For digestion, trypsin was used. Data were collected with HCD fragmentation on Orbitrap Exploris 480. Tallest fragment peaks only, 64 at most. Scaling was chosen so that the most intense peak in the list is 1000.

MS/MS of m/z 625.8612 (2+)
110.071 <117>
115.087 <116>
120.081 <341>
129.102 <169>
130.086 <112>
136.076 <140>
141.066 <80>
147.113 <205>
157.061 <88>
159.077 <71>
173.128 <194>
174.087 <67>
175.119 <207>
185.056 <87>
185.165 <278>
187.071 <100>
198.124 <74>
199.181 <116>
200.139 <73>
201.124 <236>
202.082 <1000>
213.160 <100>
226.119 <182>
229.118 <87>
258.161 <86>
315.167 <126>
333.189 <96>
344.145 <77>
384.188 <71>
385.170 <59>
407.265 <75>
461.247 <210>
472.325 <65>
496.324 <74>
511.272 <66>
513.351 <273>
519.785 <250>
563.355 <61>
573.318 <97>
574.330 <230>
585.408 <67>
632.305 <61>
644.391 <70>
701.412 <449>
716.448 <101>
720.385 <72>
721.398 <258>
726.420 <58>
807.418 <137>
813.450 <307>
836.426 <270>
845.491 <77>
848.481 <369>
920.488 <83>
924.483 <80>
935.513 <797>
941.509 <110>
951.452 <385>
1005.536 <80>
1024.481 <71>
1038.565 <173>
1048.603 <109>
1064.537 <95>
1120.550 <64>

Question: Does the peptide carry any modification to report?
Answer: Modifications to report: none.

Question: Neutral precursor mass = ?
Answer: It is 1249.708 Da, since (m/z − 1.00728) × 2 gives that value.

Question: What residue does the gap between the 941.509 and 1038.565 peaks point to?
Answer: Spacing 97.056 -> proline (P), residue mass 97.053.

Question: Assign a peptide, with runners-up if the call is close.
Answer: VLPQSYGVFIK
Estimated probability: 0.99

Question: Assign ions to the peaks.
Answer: 120.081 -> immonium F; 813.450 -> y7; 185.165 -> a2; 519.785 -> y9^2; 147.113 -> y1; 1038.565 -> y9; 129.102 -> y1-18; 136.076 -> immonium Y; 130.086 -> y1-17; 941.509 -> y8; 213.160 -> b2; 924.483 -> y8-17; 407.265 -> y3; 511.272 -> y9-17^2; 632.305 -> int(PQSYGV); 563.355 -> y5; 726.420 -> y6
Probably mixed in: ADLDDFIQSAR [z=2] - 175.119 -> y1; 187.071 -> b2; 333.189 -> y3; 461.247 -> y4; 574.330 -> y5; 721.398 -> y6; 836.426 -> y7; 951.452 -> y8; 1064.537 -> y9